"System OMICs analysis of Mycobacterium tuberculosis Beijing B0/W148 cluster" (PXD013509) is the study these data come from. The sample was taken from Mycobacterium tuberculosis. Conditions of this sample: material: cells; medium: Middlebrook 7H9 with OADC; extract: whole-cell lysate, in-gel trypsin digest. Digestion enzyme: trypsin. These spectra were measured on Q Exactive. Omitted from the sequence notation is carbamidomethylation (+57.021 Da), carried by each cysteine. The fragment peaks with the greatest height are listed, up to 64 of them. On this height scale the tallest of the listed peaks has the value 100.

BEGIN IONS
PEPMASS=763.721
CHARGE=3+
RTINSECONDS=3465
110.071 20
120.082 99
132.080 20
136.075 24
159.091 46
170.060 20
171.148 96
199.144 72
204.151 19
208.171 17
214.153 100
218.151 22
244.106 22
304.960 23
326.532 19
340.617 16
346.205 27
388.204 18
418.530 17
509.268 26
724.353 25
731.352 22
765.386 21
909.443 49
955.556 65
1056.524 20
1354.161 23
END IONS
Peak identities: 120.082 immonium F, 136.075 immonium Y, 171.148 a_2, 199.144 b_2, 218.151 y_2, 346.205 y_4, 509.268 y_5, 724.353 y_7, 909.443 y_9, 1056.524 y_10
Match: VVVATSTSGLFGNFGQTNYGAAK
Est. probability: 90%
PTMs: none
Elemental formula: C102H157N27O33
Cleavages seen: 7 of 22
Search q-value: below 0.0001
Organism: Mycobacterium tuberculosis
Precursor neutral mass: 2288.141 Da
Residues the ladder does not order: V3-N13, G15-Q16, T17-N18, G20-A21, A22-K23